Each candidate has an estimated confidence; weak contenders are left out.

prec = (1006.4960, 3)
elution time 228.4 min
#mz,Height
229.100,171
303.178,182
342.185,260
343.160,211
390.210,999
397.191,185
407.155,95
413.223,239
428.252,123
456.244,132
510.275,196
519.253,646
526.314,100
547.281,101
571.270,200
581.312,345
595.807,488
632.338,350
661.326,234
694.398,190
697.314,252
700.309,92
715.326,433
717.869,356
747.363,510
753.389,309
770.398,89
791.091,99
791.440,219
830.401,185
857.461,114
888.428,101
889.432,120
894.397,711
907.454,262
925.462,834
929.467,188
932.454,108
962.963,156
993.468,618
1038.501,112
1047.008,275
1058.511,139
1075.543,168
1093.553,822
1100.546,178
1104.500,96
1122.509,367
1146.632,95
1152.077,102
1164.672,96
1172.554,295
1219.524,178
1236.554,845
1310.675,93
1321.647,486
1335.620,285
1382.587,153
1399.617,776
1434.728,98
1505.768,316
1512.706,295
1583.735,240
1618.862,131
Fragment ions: 303.178 = y2+ +QR; 390.210 = y3+ +S; 519.253 = y4+ +E; 632.338 = y5+ +L; 747.363 = y6+ +D; 894.397 = y7+ +M[Oxidation]; 993.468 = y8+ +V; 1122.509 = y9+ +E; 1236.554 = y10+ +N; 1399.617 = y11+ +Y; 700.309 = y11++; 1512.706 = y12+ +L; 1583.735 = y13+ +A; 962.963 = y16++ +PML; 1047.008 = y18++ +PA; 1152.077 = y20++ +PI; 343.160 = b4+; 456.244 = b5+ +L; 571.270 = b6+ +D; 715.326 = b8+ +GS; 925.462 = b10+ +PI; 1093.553 = b12+ +PA; 1321.647 = b14+ +PM; 1434.728 = b15+ +L; 1505.768 = b16+ +A; 1618.862 = b17+ +L; 830.401 = y7-CH4SO+; 929.467 = y8-CH4SO+; 1058.511 = y9-CH4SO+; 1104.500 = y9-H2O+; 1172.554 = y10-CH4SO+; 1219.524 = y10-NH3+; 1335.620 = y11-CH4SO+; 1382.587 = y11-NH3+; 1038.501 = y18-NH3++; 697.314 = b8-H2O+; 907.454 = b10-H2O+; 1075.543 = b12-H2O+; 428.252 = a5+; 229.100 = int(PM); 342.185 = int(PML); 397.191 = int(PAPM); 407.155 = int(YNE); 413.223 = int(APML); 510.275 = int(PAPML); 581.312 = int(PAPMLA)
Best match: AGVDLDGSPIPAPMLALYNEVM[Oxidation]DLESQR [0.99]
Modifications: oxidation on M22 | Calculated monoisotopic mass: 3016.4522 Da | Order not shown by the fragments: A1-D4, G7-S8, P9-I10, P11-A12, P13-M14, Q27-R28

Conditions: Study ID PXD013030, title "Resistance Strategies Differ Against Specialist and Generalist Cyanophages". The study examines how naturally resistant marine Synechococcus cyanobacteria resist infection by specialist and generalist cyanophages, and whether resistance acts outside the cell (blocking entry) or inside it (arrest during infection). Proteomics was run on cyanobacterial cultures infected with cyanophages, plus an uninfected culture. Sample conditions: organism: Synechococcus; treatment: cyanophage infection. Digestion enzyme: trypsin. MS instrument: Q Exactive | fragmentation: HCD.